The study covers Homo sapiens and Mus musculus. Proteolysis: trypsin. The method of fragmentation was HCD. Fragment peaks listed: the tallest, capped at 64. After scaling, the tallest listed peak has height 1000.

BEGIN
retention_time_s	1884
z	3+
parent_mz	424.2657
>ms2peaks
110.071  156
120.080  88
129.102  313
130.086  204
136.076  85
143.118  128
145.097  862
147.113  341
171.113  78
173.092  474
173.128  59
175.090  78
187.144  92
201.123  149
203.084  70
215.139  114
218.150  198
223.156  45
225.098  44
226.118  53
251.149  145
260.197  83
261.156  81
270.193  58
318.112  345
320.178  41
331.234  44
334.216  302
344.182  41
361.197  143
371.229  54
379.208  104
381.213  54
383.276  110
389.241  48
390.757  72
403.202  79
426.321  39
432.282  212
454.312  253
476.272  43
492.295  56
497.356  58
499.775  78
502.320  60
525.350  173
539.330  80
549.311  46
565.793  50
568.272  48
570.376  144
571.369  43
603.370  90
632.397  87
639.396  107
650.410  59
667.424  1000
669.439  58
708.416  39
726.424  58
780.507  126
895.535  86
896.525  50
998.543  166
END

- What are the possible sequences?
  RIIAANSITLAK
Match probability: 99%

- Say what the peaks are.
  129.102 -> y1-H2O+, 130.086 -> y1-NH3+, 147.113 -> y1+, 201.123 -> y2-NH3+, 218.150 -> y2+, 270.193 -> b2+, 331.234 -> y3+, 383.276 -> b3+, 426.321 -> a4+, 432.282 -> y4+, 454.312 -> b4+, 492.295 -> y10-H2O++, 497.356 -> a5+, 525.350 -> b5+, 632.397 -> y6+, 639.396 -> b6+, 708.416 -> b7-H2O+, 726.424 -> b7+
Looks chimeric with: LSHETVTIELK [z=3] - 260.197 -> y2+, 389.241 -> y3+, 502.320 -> y4+, 568.272 -> b5+, 603.370 -> y5+